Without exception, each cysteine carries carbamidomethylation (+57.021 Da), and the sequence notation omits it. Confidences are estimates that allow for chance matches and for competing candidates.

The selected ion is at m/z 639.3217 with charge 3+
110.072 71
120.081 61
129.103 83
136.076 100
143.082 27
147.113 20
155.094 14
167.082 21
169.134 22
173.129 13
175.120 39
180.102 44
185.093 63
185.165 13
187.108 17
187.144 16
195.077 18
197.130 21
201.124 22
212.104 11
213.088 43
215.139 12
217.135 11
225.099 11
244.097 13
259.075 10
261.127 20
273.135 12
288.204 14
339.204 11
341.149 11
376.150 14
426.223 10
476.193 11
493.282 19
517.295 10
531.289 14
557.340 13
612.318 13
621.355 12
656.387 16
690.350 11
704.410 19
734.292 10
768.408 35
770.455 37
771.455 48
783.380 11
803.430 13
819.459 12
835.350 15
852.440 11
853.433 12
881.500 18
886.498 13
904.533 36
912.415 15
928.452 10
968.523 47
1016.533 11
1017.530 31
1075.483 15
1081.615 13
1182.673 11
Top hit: DPYTEQTISLFQAM(ox)KK
Assignment confidence: very high, 99%
PTMs: oxidation on M14
Theoretical neutral mass: 1914.9397 Da
Precursor mass error: +1.9 ppm
Matched intensity: 45%
Cleavages seen: 9 of 15
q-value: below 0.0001
Residues the ladder does not order: D1-P2, T4-Q6, F11-Q12, A13-K15
Labelled peaks:
110.072 71 none
120.081 61 imm. F
129.103 83 y1-H2O
136.076 100 imm. Y
143.082 27 none
147.113 20 y1
155.094 14 none
167.082 21 none
169.134 22 none
173.129 13 none
175.120 39 none
180.102 44 none
185.093 63 a2
185.165 13 none
187.108 17 none
187.144 16 none
195.077 18 b2-H2O
197.130 21 none
201.124 22 none
212.104 11 none
213.088 43 b2
215.139 12 none
217.135 11 none
225.099 11 none
244.097 13 none
259.075 10 none
261.127 20 none
273.135 12 none
288.204 14 none
339.204 11 none
341.149 11 none
376.150 14 b3
426.223 10 none
476.193 11 none
493.282 19 y4
517.295 10 none
531.289 14 none
557.340 13 y5-CH4SO
612.318 13 none
621.355 12 none
656.387 16 none
690.350 11 none
704.410 19 y6-CH4SO
734.292 10 b6
768.408 35 y6
770.455 37 none
771.455 48 none
783.380 11 none
803.430 13 none
819.459 12 none
835.350 15 b7
852.440 11 y14²⁺
853.433 12 none
881.500 18 y7
886.498 13 none
904.533 36 y8-CH4SO
912.415 15 none
928.452 10 none
968.523 47 y8
1016.533 11 none
1017.530 31 none
1075.483 15 none
1081.615 13 y9
1182.673 11 y10

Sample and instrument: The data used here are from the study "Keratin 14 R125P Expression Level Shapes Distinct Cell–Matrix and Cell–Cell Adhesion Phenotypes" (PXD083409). Species of origin: Homo sapiens. Experimental condition: material: integrin adhesion complexes from keratinocytes; time: 72 h culture; extract: DTBP-crosslinked integrin adhesion complex isolation, in-gel trypsin digestion. For digestion, trypsin was used. Data acquired on Q Exactive HF.